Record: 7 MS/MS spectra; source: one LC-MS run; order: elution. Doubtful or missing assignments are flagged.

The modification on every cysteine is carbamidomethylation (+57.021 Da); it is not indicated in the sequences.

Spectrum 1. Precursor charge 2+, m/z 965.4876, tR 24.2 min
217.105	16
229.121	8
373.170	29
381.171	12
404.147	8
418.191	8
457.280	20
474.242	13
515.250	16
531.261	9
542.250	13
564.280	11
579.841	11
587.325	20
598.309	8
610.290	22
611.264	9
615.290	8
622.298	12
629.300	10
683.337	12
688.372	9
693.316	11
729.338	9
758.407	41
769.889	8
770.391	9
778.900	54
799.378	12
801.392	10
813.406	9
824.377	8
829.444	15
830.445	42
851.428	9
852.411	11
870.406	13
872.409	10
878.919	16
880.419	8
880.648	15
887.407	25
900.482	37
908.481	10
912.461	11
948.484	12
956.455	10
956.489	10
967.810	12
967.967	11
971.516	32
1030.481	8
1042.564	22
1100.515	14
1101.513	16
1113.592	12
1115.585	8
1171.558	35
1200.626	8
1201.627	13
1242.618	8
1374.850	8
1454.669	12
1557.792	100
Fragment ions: 229.121 is b(2), 373.170 is b(4), 457.280 is y(5), 515.250 is int PASTSA, 610.290 is b(7)-H2O, 729.338 is b(8), 758.407 is y(8), 769.889 is y(18)-H2O²⁺, 770.391 is y(18)-NH3²⁺, 778.900 is y(18)²⁺, 813.406 is y(19)-H2O²⁺, 829.444 is y(9), 830.445 is y(9)+i, 887.407 is b(10), 900.482 is y(10), 956.455 is precursor-NH3²⁺, 971.516 is y(11), 1042.564 is y(12), 1100.515 is b(13), 1101.513 is b(13)+i, 1113.592 is y(13), 1171.558 is b(14), 1200.626 is y(14), 1201.627 is y(14)+i, 1242.618 is b(15), 1454.669 is b(17)-H2O
Match: DLGSPASTSAAAAAATEPAAAK as its M+1 isotope (0.99)
Chemical formula: C80H133N23O32
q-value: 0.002

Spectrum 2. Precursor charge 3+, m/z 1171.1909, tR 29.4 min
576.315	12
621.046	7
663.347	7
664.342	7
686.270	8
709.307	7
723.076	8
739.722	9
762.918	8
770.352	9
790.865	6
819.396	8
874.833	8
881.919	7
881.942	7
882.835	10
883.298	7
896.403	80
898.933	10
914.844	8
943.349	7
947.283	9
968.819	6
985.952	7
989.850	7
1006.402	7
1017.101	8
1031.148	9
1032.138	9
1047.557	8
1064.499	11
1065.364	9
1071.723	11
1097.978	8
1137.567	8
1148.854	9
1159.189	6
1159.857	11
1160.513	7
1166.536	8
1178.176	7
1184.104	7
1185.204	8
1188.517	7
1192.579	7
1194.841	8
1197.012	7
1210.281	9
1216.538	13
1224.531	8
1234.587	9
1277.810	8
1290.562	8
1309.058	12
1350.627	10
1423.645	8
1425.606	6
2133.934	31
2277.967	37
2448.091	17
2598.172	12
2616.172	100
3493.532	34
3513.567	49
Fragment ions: 576.315 is y(6), 663.347 is y(7), 686.270 is b(6), 896.403 is b(8), 1064.499 is b(10), 1224.531 is y(29)²⁺, 1234.587 is b(12), 1350.627 is y(16), 2133.934 is y(25), 2277.967 is y(27), 2448.091 is y(29), 2598.172 is y(31)-H2O, 2616.172 is y(31)
Match: QSPEDEPLPAGLGSSSSSSSSSSSSGGN(deam)GGGISSTGVGR (0.55); or another sequence or form (0.45)

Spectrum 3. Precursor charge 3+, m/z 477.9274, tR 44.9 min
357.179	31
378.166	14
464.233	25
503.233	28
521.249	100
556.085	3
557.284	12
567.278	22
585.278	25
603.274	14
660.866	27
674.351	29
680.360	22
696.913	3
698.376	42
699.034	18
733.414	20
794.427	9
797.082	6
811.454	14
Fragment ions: 357.179 is b(3), 464.233 is y(4), 503.233 is y(5)-H2O, 521.249 is y(5), 567.278 is b(5)-H2O, 585.278 is b(5), 680.360 is b(6)-H2O, 698.376 is b(6), 733.414 is y(7), 794.427 is b(7)-NH3, 811.454 is b(7)
Match: DIQEVLLVGGMTR as its M+1 isotope (0.99)
Chemical formula: C61H107N17O20S
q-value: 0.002

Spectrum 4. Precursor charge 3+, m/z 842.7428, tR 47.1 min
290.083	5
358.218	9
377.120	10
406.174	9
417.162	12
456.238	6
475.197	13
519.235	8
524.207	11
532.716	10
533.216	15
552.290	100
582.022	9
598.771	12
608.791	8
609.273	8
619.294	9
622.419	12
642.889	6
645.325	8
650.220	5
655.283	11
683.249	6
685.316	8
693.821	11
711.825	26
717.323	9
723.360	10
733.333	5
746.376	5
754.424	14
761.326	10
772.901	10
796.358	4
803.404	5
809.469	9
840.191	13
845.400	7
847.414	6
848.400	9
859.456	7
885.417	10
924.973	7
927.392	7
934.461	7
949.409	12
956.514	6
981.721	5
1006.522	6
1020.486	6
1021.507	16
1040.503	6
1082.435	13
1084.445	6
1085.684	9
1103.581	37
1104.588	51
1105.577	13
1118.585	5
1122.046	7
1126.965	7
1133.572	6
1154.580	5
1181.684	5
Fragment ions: 290.083 is b(2), 358.218 is int LPF, 552.290 is y(11)²⁺, 645.325 is y(7), 746.376 is y(8), 761.326 is b(7)-H2O, 859.456 is y(9), 949.409 is b(9)-H2O, 1006.522 is y(10), 1082.435 is b(10), 1103.581 is y(11), 1104.588 is y(11)+i, 1118.585 is y(22)²⁺
Match: CELSSTTSTDINLPFITADASGPK as its M+1 isotope (0.90)
Chemical formula: C107H173N27O41S
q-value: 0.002

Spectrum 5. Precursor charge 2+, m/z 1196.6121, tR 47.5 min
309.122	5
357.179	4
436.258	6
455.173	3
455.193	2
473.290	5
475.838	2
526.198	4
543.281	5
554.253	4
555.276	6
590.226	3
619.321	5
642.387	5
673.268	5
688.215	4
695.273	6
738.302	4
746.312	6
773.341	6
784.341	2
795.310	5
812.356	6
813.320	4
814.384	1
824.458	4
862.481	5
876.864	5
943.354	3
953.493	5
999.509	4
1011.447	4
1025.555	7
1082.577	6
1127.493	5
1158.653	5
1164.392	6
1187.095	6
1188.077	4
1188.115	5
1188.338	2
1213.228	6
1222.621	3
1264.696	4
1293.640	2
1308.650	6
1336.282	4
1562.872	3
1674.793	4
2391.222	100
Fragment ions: 357.179 is b(3), 455.173 is b(4)-NH3, 554.253 is b(5)-NH3, 642.387 is y(6), 773.341 is b(7), 812.356 is b(8)-H2O, 813.320 is b(8)-NH3, 862.481 is y(8), 1025.555 is y(9), 1082.577 is y(10), 1187.095 is precursor-H2O²⁺
Match: QVEDVDSGPVVLAGYGYGLPISR as its M+1 isotope (0.90)
Chemical formula: C107H167N27O35
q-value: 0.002

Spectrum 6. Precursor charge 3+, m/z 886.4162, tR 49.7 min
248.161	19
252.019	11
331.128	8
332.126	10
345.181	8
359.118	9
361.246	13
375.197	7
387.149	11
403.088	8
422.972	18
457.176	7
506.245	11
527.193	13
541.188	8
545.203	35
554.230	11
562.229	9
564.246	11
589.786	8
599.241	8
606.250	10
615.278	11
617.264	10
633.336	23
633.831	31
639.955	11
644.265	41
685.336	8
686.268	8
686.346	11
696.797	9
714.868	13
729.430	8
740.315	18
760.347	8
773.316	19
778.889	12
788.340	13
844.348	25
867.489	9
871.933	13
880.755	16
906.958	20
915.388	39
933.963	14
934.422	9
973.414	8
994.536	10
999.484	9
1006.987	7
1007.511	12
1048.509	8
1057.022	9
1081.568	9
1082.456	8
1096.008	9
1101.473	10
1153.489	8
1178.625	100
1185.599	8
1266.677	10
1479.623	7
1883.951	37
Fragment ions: 248.161 is y(2), 331.128 is a(4), 359.118 is b(4), 361.246 is y(3), 527.193 is b(5)-H2O, 545.203 is b(5), 633.336 is y(12)²⁺, 644.265 is b(6), 714.868 is y(13)²⁺, 773.316 is b(7), 778.889 is y(14)²⁺, 844.348 is b(8), 906.958 is y(17)²⁺, 915.388 is b(9), 933.963 is y(18)-NH3²⁺, 994.536 is y(9), 1006.987 is y(19)²⁺, 1081.568 is y(10), 1082.456 is b(11)-H2O, 1178.625 is y(11), 1883.951 is y(18)
Match: N(deam)GDAWVEAAGQQYSPSQMGAFVLTK as its M+1 isotope (0.90)
Chemical formula: C117H174N30O39S

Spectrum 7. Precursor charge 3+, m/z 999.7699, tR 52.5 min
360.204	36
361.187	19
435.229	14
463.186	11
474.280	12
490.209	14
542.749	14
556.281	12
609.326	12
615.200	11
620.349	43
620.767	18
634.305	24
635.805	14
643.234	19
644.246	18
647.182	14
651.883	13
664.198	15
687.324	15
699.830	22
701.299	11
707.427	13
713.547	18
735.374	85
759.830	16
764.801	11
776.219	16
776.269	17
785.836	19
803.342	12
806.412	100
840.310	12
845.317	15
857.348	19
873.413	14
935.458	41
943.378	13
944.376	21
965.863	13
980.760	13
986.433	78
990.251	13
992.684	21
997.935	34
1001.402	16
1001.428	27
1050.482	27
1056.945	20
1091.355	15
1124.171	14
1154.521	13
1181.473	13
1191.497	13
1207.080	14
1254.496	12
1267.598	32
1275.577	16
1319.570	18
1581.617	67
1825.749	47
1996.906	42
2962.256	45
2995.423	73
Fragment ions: 360.204 is y(3), 556.281 is b(5), 620.349 is y(5), 643.234 is int PDEWD, 735.374 is y(6), 806.412 is y(7), 935.458 is y(8), 986.433 is b(8), 1050.482 is y(9), 1154.521 is b(10), 1267.598 is b(11), 1581.617 is y(14)
Match: VLMPDEWDPALM(ox)GDDEDDEADFINAR as its M+2 isotope (0.90)
Chemical formula: C127H187N31O49S2
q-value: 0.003

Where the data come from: Material from Chlamydomonas reinhardtii was analysed. The study asks how mitochondrial complex I, including the ferredoxin bridge and carbonic anhydrase domain, is assembled in Chlamydomonas reinhardtii, focusing on the assembly factor NDUFAF3. Mitochondria from a strain with C-terminally 3xFLAG-tagged NDUFAF3 were used for anti-FLAG immunoprecipitations, compared with wild-type mitochondria. Protein G immunoprecipitations with or without TYKY antibodies were also run, and interacting proteins were identified by mass spectrometry. Digestion enzyme: trypsin. Instrument = Q Exactive.